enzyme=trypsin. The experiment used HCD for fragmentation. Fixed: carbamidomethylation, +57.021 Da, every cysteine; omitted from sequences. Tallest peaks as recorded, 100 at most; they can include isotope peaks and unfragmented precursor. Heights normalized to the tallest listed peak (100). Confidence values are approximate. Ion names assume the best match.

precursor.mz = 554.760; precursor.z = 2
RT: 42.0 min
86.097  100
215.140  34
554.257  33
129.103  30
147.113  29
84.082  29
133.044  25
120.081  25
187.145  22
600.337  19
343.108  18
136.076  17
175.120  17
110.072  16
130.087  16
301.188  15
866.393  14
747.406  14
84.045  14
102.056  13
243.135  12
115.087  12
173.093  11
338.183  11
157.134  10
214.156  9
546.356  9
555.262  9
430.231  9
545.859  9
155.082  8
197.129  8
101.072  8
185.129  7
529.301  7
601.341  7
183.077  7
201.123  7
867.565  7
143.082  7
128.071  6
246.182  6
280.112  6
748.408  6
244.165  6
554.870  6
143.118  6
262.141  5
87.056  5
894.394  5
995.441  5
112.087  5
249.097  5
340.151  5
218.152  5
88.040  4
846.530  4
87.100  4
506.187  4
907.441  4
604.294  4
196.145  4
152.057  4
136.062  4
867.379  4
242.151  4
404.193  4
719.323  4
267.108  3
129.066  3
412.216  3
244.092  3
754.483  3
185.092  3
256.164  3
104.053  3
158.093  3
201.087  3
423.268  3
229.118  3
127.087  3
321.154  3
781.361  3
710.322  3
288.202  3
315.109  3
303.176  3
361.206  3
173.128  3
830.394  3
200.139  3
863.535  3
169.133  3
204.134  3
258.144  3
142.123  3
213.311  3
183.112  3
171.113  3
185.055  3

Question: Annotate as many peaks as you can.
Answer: y1 at 147.113, y2 at 262.141, y3 at 361.206, y5 at 604.294, y6 at 719.323, y7 at 866.393, y8 at 995.441, b2 at 243.135, y1-H2O at 129.103, y1-NH3 at 130.087, a2 at 215.140, internal EFDN at 506.187, imm E-H2O at 84.045, imm K-NH3 at 84.082, imm L/I at 86.097, imm N at 87.056, imm D at 88.040, imm E at 102.056, imm F at 120.081, imm L/I isotope at 87.100

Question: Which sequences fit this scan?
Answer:
1) IEFDNEVDK (very strong)
Looks chimeric with: EACFAVEGPK [z=2] - b2 at 201.087, y2 at 244.165, y3 at 301.188, y4 at 430.231, y5 at 529.301, y6 at 600.337, y7 at 747.406, y8 at 907.441